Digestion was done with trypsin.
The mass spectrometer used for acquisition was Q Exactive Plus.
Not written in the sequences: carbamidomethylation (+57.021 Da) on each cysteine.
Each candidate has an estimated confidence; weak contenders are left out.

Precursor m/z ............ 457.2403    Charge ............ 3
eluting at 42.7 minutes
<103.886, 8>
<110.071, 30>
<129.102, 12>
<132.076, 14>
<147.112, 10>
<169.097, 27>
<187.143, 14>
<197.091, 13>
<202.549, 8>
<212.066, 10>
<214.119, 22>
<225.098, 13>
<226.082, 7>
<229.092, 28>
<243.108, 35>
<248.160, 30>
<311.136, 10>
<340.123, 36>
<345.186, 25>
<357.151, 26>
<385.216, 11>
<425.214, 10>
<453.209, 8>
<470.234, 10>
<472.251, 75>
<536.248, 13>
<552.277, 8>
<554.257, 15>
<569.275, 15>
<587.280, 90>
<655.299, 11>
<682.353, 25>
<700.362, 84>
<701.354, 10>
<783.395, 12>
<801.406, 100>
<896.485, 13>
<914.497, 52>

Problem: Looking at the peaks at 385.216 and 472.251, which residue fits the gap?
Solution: A difference of 87.035 is observed; it matches serine (S), residue mass 87.032.

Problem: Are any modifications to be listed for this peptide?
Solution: Negative.

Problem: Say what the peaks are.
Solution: 147.112 -> y1 +K, 248.160 -> y2 +T, 385.216 -> y3 +H, 472.251 -> y4 +S, 587.280 -> y5 +D, 700.362 -> y6 +L, 801.406 -> y7 +T, 914.497 -> y8 +L, 214.119 -> b2 +VN, 129.102 -> y1-H2O, 569.275 -> y5-H2O, 682.353 -> y6-H2O, 783.395 -> y7-H2O, 896.485 -> y8-H2O, 197.091 -> b2-NH3, 311.136 -> b3-NH3, 552.277 -> b5-NH3, 225.098 -> int(SH), 229.092 -> int(NN), 243.108 -> int(NQ), 340.123 -> int(DSH), 357.151 -> int(NNQ), 453.209 -> int(LDSH), 470.234 -> int(NNQL), 110.071 -> imm. H

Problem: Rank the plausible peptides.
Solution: {"VNNQLTLDSHTK": "99%"}

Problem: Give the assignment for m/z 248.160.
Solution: Peak m/z 248.160 -> y2: the last 2 residues (TK), charge 1+.